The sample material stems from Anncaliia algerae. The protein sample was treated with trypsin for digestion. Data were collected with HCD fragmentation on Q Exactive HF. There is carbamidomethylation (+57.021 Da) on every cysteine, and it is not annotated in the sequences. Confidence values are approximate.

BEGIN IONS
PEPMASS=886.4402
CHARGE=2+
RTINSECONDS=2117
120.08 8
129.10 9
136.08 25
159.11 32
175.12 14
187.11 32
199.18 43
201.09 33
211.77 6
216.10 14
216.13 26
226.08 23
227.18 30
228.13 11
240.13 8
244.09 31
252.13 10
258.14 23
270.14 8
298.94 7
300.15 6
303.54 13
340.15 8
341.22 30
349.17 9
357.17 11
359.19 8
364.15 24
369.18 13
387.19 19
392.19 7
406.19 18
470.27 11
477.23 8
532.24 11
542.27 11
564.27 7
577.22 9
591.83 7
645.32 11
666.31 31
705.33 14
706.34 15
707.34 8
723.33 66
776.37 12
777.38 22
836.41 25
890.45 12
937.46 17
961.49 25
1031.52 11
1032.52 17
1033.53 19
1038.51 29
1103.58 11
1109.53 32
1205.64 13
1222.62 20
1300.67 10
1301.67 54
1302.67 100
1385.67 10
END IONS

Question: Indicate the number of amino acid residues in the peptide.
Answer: Its length is 17 residues.

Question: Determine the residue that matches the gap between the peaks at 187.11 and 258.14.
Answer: The spacing comes out at 71.03. That corresponds to alanine (A), residue mass 71.04.

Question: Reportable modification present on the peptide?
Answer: None to report.

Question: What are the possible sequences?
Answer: SVAEYLATTLGPYGSDK - 99%

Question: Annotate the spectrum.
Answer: 129.10 -> y_1-H2O, 136.08 -> Imm-Y, 159.11 -> a_2, 187.11 -> b_2, 240.13 -> b_3-H2O, 258.14 -> b_3, 349.17 -> y_3, 359.19 -> a_4, 364.15 -> AEY internal, 369.18 -> b_4-H2O, 387.19 -> b_4, 406.19 -> y_4, 477.23 -> AEYL internal, 532.24 -> b_5-H2O, 645.32 -> b_6-H2O, 666.31 -> y_6, 705.33 -> y_7-H2O, 723.33 -> y_7, 836.41 -> y_8, 937.46 -> y_9, 1031.52 -> b_10-H2O, 1038.51 -> y_10, 1109.53 -> y_11, 1222.62 -> y_12, 1385.67 -> y_13

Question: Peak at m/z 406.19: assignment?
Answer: The peak at m/z 406.19 is the ion y_4, which here means the last 4 residues (GSDK), charge 1+.

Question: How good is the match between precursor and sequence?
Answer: The m/z calculates to 886.4411, so the error is -1.0 ppm.

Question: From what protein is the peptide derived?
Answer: CCT-eta (H312_02070, A0A059F060), residues 26 to 42.

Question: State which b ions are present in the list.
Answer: b2, b3 and b4.